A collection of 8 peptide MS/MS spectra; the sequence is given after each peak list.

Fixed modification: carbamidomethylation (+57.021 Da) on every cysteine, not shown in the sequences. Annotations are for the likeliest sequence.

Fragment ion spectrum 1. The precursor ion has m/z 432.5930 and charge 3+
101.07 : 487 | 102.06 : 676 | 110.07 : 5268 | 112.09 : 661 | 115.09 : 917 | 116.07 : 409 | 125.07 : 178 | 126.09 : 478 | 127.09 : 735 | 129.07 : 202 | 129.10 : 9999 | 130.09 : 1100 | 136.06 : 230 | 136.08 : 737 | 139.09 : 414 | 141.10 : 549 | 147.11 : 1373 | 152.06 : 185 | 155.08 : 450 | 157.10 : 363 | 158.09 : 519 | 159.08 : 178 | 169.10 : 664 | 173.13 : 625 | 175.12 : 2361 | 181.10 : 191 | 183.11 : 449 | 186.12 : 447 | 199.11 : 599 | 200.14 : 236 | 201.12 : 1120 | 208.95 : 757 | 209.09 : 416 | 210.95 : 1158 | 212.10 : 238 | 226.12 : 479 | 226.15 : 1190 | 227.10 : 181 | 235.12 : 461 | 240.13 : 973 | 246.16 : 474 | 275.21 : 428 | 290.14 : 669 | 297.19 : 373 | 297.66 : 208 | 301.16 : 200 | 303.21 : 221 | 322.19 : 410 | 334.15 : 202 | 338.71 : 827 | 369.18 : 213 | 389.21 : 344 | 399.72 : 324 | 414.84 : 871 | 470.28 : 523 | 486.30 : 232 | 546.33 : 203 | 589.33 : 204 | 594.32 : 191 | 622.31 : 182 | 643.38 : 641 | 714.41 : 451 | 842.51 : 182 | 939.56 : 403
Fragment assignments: 147.11 y1, 275.21 y2, 546.33 y5, 643.38 y6, 322.19 y6^2, 714.41 y7, 842.51 y8, 939.56 y9, 470.28 y9^2, 129.10 y1-H2O, 130.09 y1-NH3, 201.12 a2, 102.06 imm. E
Putative IDs:
#1 VEKPKAPEAAKK, probability 90%
Explained intensity: 37%; Cleavages seen: 7 of 11; Source protein: Large ribosomal subunit protein bL27m (mrp7, Q1K730); Taxon: Neurospora crassa; Measured neutral mass: 1294.757 Da

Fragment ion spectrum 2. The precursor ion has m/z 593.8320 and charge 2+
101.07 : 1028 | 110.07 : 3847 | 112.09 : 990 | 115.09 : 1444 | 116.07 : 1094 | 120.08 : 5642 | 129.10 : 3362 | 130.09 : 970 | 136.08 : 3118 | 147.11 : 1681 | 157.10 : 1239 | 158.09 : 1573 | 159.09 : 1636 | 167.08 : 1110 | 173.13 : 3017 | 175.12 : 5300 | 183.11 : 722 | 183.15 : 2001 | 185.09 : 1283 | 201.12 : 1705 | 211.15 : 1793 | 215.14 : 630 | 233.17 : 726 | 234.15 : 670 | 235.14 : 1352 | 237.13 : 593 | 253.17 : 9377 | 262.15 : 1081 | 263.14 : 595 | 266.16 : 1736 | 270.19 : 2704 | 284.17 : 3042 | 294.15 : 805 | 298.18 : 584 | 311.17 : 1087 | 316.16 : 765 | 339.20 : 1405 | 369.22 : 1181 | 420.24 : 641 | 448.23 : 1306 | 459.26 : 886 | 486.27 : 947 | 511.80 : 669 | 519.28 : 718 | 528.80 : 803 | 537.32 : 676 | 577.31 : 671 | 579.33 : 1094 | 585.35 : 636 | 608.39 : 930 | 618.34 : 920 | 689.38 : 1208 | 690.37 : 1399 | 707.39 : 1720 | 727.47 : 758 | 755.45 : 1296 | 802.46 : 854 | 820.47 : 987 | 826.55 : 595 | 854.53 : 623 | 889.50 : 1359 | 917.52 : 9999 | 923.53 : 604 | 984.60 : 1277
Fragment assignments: 147.11 y1, 234.15 y2, 448.23 y4, 519.28 y5, 618.34 y6, 689.38 y7, 802.46 y8, 889.50 y9, 201.12 b2, 298.18 b3, 129.10 y1-H2O, 130.09 y1-NH3, 183.11 b2-H2O, 173.13 a2
Putative IDs:
#1 SLPSLAVADVSK, probability 90%
Explained intensity: 18%; Cleavages seen: 9 of 11; Source protein: Elongator complex protein 6 (NCU01967, Q7SE93); Taxon: Neurospora crassa; Measured neutral mass: 1185.649 Da

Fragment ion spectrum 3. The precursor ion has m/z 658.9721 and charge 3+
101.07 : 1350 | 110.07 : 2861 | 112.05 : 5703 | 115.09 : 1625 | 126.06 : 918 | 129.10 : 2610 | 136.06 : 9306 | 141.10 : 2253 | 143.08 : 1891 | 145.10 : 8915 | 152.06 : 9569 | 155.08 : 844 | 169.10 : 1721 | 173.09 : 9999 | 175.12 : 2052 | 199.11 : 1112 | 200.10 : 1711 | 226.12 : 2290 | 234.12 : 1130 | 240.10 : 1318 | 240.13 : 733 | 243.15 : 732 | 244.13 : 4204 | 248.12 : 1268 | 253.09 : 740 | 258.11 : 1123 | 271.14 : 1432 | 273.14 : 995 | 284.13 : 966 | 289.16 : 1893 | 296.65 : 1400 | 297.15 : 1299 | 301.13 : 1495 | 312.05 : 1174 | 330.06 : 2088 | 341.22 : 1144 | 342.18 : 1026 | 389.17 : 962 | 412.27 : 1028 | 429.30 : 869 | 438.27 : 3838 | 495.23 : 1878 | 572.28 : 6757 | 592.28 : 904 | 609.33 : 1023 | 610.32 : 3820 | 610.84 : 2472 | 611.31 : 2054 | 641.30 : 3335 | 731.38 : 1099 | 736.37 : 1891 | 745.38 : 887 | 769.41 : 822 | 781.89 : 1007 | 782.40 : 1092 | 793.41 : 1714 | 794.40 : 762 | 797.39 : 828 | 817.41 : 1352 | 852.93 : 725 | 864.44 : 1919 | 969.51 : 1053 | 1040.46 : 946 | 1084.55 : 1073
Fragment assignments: 175.12 y1, 289.16 y2, 572.28 y5, 173.09 b2, 244.13 b3, 641.30 y6-H3PO4, 969.51 y9-H3PO4, 1084.55 y10-H3PO4, 611.31 y11-H3PO4^2, 781.89 y16-H3PO4^2, 817.41 y17-H3PO4^2, 852.93 y18-H3PO4^2, 155.08 b2-H2O, 226.12 b3-H2O, 297.15 b4-H2O, 145.10 a2, 200.10 AAG internal, 271.14 AAAG internal, 284.13 PGE internal, 110.07 imm. H, 782.40 y16-H3PO4^2 13C
Putative IDs:
#1 TAAAGAAAAHDSLKS(ph)PGENR, probability 98%
Explained intensity: 41%; Cleavages seen: 5 of 19; Source protein: Dim2-associated protein 1 (dap-1, V5IMT0); Taxon: Neurospora crassa; Measured neutral mass: 1973.894 Da

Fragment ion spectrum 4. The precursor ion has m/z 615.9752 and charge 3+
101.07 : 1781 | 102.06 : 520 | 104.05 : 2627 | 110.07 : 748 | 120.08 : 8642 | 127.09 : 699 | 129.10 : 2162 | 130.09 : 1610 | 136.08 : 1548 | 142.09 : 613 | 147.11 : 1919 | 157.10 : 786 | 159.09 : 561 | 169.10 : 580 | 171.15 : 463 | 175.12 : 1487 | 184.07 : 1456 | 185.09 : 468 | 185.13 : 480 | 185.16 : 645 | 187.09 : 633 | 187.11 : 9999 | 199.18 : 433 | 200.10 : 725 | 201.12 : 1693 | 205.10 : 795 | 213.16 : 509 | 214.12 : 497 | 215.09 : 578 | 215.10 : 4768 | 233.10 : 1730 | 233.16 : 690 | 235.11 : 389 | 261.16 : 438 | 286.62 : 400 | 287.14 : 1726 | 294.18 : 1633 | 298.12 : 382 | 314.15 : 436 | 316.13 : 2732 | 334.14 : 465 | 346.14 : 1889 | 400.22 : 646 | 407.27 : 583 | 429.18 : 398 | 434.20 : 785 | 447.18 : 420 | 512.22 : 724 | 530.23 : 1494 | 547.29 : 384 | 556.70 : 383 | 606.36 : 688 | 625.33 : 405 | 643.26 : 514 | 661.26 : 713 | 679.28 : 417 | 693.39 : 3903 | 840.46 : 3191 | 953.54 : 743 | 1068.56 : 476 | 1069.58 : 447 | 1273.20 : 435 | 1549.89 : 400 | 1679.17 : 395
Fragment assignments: 147.11 y1, 294.18 y2, 407.27 y3, 606.36 y5, 693.39 y6, 840.46 y7, 953.54 y8, 1068.56 y9, 215.10 b2, 346.14 b3, 447.18 b4, 679.28 b6, 129.10 y1-H2O, 130.09 y1-NH3, 429.18 b4-H2O, 530.23 b5-H2O, 661.26 b6-H2O, 187.11 a2, 200.10 AQ internal, 205.10 MT-CO internal, 215.09 MT-H2O internal, 233.10 MT internal, 233.16 LF-CO internal, 235.11 FS internal, 261.16 LF internal, 287.14 SAQ internal, 316.13 MTT-H2O internal, 334.14 MTT internal, 400.22 SAQI internal, 434.20 FSAQ internal, 101.07 imm. Q, 104.05 imm. M, 120.08 imm. F
Putative IDs:
#1 DVMTTMVDLFSAQIFK, probability 99%
Explained intensity: 75%; Cleavages seen: 12 of 15; Source protein: ABC transporter (NCU01997, Q7SFN4); Taxon: Neurospora crassa; Measured neutral mass: 1844.904 Da

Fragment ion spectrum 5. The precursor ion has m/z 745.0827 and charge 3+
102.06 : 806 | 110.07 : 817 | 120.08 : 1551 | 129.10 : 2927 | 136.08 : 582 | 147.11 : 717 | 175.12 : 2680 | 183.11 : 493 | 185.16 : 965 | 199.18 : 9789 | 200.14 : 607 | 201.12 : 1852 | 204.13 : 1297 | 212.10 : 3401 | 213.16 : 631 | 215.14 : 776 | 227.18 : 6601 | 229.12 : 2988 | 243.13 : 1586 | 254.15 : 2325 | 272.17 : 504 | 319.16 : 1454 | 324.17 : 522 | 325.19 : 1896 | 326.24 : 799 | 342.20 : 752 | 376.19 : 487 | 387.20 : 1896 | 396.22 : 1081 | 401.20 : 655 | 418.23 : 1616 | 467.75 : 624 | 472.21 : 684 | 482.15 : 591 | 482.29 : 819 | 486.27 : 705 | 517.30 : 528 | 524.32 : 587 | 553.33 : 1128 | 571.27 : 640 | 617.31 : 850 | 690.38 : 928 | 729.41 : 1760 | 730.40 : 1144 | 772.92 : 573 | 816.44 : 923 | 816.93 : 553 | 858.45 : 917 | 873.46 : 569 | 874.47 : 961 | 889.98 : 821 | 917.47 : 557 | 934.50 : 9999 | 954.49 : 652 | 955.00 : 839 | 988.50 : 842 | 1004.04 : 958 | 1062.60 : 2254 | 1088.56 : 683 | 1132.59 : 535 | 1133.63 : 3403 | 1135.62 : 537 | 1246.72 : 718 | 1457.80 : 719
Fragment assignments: 175.12 y1, 482.29 y4, 553.33 y5, 690.38 y6, 934.50 y8, 467.75 y8^2, 1062.60 y9, 1133.63 y10, 1246.72 y11, 1457.80 y13, 729.41 y13^2, 772.92 y14^2, 816.44 y15^2, 889.98 y16^2, 954.49 y17^2, 1004.04 y18^2, 227.18 b2, 326.24 b3, 873.46 b8, 917.47 y8-NH3, 199.18 a2, 185.16 IV-CO internal, 200.14 AK internal, 201.12 VE-CO internal, 212.10 PN internal, 213.16 IV internal, 229.12 VE internal, 325.19 PNI internal, 342.20 IVE internal, 376.19 VEF internal, 396.22 PNIA internal, 524.32 PNIAK internal, 102.06 imm. E, 110.07 imm. H, 120.08 imm. F, 955.00 y17^2 13C
Putative IDs:
#1 IIVEFSSPNIAKPFHAGHLR, probability 99%
Explained intensity: 71%; Cleavages seen: 15 of 19; Source protein: arginine--tRNA ligase (NCU08195, Q7S3P2); Taxon: Neurospora crassa; Measured neutral mass: 2232.226 Da

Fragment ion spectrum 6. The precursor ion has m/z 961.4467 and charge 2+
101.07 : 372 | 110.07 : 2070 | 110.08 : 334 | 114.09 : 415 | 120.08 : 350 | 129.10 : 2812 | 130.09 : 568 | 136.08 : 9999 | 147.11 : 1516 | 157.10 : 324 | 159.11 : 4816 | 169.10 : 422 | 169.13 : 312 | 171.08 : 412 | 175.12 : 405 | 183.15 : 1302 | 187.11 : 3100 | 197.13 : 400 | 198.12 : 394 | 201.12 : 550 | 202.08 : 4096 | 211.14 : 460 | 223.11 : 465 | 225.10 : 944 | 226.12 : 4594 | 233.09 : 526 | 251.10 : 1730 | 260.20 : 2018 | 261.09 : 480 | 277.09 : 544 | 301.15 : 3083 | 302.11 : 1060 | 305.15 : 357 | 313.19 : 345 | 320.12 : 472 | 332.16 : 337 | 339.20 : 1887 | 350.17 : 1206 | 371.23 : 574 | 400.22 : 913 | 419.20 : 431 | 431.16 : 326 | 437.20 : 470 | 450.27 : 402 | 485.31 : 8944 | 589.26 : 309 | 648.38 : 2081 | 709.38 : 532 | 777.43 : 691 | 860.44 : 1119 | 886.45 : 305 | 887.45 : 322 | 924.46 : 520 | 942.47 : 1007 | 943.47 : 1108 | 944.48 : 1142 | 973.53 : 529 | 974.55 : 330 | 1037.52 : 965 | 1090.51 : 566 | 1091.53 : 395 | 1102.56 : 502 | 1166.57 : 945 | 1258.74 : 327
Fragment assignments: 147.11 y1, 260.20 y2, 485.31 y4, 648.38 y5, 777.43 y6, 924.46 y7, 1037.52 y8, 1166.57 y9, 187.11 b2, 350.17 b3, 437.20 b4, 129.10 y1-H2O, 130.09 y1-NH3, 371.23 y3-NH3, 169.10 b2-H2O, 332.16 b3-H2O, 419.20 b4-H2O, 159.11 a2, 198.12 PQ-CO internal, 223.11 YS-CO internal, 226.12 PQ internal, 233.09 TM internal, 251.10 YS internal, 261.09 ME internal, 277.09 M(ox)E internal, 302.11 STM-H2O internal, 320.12 STM internal, 339.20 PQI internal, 101.07 imm. Q, 136.08 imm. Y
Putative IDs:
#1 SVYSSTMELM(ox)EYPQIK, probability 99%
Explained intensity: 68%; Cleavages seen: 11 of 15; Source protein: Probable ATP-citrate synthase subunit 1 (B14D6.310, Q8X097); Taxon: Neurospora crassa; Measured neutral mass: 1920.879 Da

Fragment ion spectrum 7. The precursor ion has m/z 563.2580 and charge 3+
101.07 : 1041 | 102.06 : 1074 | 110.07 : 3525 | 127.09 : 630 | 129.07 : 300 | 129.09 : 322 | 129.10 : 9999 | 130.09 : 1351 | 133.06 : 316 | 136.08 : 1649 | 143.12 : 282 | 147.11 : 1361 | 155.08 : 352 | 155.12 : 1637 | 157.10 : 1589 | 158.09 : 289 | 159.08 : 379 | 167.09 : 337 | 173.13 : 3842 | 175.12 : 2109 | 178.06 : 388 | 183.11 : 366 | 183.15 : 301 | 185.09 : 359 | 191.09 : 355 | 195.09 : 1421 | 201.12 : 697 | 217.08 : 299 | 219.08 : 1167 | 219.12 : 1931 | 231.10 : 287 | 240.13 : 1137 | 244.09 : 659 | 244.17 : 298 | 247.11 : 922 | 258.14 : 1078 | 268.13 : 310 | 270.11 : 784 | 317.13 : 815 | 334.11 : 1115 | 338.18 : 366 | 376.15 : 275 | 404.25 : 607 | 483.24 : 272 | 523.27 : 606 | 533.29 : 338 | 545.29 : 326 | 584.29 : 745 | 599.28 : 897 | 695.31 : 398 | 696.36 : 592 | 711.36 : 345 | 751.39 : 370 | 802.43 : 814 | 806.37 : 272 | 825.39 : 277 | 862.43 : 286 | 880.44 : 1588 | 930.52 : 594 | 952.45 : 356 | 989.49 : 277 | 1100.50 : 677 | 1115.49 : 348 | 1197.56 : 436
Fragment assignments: 147.11 y1, 404.25 y3, 533.29 y4, 696.36 y5, 825.39 y6, 1100.50 y9, 1197.56 y10, 599.28 y10^2, 157.10 b2, 130.09 y1-NH3, 258.14 y2-H2O, 806.37 y14-H2O^2, 240.13 b3-CH4SO, 129.10 a2, 334.11 M(ox)AD internal, 102.06 imm. E, 136.08 imm. Y
Putative IDs:
#1 GVM(ox)ADPSTSEYEKEK picked at isotope +1, probability 90%
Explained intensity: 41%; Cleavages seen: 8 of 14; Measured neutral mass: 1686.752 Da (M+1 peak)

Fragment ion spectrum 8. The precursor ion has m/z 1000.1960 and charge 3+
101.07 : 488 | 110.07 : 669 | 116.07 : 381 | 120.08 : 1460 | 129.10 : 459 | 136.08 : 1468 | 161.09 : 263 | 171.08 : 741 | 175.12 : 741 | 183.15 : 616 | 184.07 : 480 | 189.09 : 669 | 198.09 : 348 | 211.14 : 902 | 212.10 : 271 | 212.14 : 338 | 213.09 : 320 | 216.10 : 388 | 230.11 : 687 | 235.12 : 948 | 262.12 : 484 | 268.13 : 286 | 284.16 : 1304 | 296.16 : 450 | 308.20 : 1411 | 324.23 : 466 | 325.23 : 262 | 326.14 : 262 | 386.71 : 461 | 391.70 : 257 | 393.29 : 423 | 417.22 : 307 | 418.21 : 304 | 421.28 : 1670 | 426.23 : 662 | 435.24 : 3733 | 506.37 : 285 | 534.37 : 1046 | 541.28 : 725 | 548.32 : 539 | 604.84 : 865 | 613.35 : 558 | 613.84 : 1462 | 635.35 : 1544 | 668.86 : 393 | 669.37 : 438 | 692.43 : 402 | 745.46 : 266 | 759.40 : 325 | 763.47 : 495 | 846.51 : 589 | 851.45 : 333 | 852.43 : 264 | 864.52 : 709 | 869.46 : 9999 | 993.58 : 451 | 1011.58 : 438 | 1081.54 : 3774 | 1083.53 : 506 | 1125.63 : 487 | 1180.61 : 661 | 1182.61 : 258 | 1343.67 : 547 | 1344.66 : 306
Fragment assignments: 175.12 y1, 435.24 y3, 548.32 y4, 635.35 y5, 386.71 y6^2, 869.46 y7, 1081.54 y9, 541.28 y9^2, 1180.61 y10, 1343.67 y11, 189.09 b2, 1182.61 b22^2, 417.22 y3-H2O, 418.21 y3-NH3, 851.45 y7-H2O, 852.43 y7-NH3, 426.23 y7-H2O^2, 171.08 b2-H2O, 284.16 b3-H2O, 161.09 a2, 183.15 LP-CO internal, 198.09 NT-H2O internal, 211.14 LP internal, 212.10 TQ-H2O internal, 213.09 PD internal, 216.10 NT internal, 230.11 TQ internal, 235.12 PH internal, 262.12 FN internal, 308.20 LPP internal, 324.23 PLL internal, 421.28 LPPL internal, 534.37 PPLLL internal, 101.07 imm. Q, 110.07 imm. H, 120.08 imm. F, 136.08 imm. Y
Putative IDs:
#1 STLPPLLLGTATFNTQYVPDPHSLPYR, probability 90%
Explained intensity: 77%; Cleavages seen: 10 of 26; Source protein: L-galactose dehydrogenase (NCU05594, Q7S6W9); Taxon: Neurospora crassa; Measured neutral mass: 2997.566 Da

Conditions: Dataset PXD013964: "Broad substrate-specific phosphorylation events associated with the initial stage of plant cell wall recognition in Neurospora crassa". Source organism: Neurospora crassa. Proteins were digested with trypsin. Spectra were acquired on Q Exactive.